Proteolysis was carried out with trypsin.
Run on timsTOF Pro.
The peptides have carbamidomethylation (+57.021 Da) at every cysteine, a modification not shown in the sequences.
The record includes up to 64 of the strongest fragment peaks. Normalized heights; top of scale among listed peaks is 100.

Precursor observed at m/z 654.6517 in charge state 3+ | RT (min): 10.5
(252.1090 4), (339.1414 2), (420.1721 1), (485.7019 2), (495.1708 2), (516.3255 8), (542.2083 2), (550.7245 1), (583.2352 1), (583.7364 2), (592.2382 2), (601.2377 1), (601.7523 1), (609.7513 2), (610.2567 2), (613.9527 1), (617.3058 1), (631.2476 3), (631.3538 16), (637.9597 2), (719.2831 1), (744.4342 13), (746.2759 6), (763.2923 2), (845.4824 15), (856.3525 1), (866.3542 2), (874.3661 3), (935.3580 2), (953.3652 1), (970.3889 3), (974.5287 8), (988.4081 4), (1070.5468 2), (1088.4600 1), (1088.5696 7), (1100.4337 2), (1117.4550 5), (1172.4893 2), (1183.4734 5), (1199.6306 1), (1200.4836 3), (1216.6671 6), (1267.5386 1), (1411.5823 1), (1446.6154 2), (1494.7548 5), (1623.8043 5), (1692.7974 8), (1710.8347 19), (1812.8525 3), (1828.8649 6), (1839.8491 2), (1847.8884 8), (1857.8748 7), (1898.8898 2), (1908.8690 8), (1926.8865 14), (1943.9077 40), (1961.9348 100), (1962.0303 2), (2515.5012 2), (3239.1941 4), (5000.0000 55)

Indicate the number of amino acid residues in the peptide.
Number of residues: 16.

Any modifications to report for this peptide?
Negative.

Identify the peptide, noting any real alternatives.
- NHSEYDKNETIDNVKR: 99%

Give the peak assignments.
| m/z | ion |
|---|---|
| 516.3255 | y4+ |
| 631.3538 | y5+ +D |
| 744.4342 | y6+ +I |
| 845.4824 | y7+ +T |
| 974.5287 | y8+ +E |
| 1088.5696 | y9+ +N |
| 1216.6671 | y10+ +K |
| 1494.7548 | y12+ +YD |
| 1623.8043 | y13+ +E |
| 1710.8347 | y14+ +S |
| 1847.8884 | y15+ +H |
| 252.1090 | b2+ +NH |
| 339.1414 | b3+ +S |
| 631.2476 | b5+ +EY |
| 746.2759 | b6+ +D |
| 874.3661 | b7+ +K |
| 988.4081 | b8+ +N |
| 1117.4550 | b9+ +E |
| 609.7513 | b10++ +T |
| 1446.6154 | b12+ +ID |
| 1070.5468 | y9-H2O+ |
| 1199.6306 | y10-NH3+ |
| 856.3525 | b7-H2O+ |
| 485.7019 | b8-H2O++ |
| 1100.4337 | b9-NH3+ |
| 550.7245 | b9-NH3++ |
| 1200.4836 | b10-H2O+ |
| 601.2377 | b10-NH3++ |
| 1961.9348 | precursor+ |
| 495.1708 | SEYD internal |

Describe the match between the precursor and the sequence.
Calculated m/z: 654.6486; error: +4.8 ppm.

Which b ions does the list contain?
b2, b3, b5, b6, b7, b8, b9, b10 and b12.